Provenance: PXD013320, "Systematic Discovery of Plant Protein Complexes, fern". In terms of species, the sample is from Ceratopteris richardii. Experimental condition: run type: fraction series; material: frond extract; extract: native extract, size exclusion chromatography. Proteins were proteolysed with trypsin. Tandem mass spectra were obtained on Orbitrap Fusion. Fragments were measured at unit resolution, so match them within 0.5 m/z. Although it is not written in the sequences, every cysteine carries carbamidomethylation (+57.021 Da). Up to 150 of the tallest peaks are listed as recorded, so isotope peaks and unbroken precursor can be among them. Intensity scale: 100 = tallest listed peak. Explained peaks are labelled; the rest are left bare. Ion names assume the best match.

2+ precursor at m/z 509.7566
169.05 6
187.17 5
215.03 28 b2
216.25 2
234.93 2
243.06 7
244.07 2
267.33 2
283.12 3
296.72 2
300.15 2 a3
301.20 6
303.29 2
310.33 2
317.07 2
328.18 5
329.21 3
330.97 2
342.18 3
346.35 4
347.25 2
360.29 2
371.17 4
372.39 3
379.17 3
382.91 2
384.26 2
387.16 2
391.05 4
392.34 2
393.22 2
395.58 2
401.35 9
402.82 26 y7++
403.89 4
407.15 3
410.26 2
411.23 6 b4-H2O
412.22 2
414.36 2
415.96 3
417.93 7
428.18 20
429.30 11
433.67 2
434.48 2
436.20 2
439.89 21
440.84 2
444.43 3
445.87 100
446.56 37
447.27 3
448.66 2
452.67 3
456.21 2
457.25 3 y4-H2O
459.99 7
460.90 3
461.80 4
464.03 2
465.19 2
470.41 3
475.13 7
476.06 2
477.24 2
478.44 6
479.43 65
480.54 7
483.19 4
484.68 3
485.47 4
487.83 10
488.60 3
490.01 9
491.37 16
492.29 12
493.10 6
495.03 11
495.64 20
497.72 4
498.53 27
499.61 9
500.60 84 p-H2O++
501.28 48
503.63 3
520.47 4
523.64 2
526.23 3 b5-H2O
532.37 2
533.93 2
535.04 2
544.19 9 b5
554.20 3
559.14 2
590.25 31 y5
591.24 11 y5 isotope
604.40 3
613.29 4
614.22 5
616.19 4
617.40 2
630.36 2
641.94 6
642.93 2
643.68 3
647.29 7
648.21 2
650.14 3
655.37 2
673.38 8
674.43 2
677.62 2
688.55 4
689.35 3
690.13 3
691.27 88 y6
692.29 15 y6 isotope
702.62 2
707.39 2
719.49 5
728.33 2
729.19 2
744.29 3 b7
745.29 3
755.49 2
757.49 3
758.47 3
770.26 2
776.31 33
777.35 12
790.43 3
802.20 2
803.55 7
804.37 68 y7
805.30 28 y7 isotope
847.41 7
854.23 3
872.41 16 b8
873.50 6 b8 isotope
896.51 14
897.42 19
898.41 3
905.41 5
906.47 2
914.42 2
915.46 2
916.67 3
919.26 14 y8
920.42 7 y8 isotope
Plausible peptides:
- VDITDEAQK - 0.99
Cleavages seen: 7 of 8
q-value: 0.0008
Species: Ceratopteris richardii
Neutral mass: 1017.499 Da
Order not fixed by the main ion series: E6-A7